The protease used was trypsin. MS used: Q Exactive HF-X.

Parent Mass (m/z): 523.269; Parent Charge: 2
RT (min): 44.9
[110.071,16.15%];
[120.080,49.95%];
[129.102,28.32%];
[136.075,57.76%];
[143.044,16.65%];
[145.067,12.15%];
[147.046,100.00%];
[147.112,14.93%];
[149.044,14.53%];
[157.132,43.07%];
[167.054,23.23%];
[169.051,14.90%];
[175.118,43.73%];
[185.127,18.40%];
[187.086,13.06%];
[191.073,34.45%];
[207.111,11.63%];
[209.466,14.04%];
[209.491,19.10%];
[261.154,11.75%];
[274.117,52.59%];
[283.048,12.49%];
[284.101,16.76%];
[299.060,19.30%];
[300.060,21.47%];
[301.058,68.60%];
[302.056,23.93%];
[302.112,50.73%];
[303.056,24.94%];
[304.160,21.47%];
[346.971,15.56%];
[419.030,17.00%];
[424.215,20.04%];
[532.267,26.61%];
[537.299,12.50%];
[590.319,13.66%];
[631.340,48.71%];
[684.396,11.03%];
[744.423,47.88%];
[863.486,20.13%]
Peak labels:
274.117	a2
302.112	b2
631.340	y5
744.423	y6
175.118	y1
532.267	y4
304.160	y2
284.101	b2-H2O
Candidate peptides:
1) DWLVVEER - very high, 99%
Modifications: none; Molecular formula: C47H72N12O15; Monoisotopic mass: 1044.5240 Da; Matched intensity: 28%; Bond coverage: 5 of 7; Neutral mass: 1044.523 Da; Order not shown by the fragments: D1-W2, V5-E6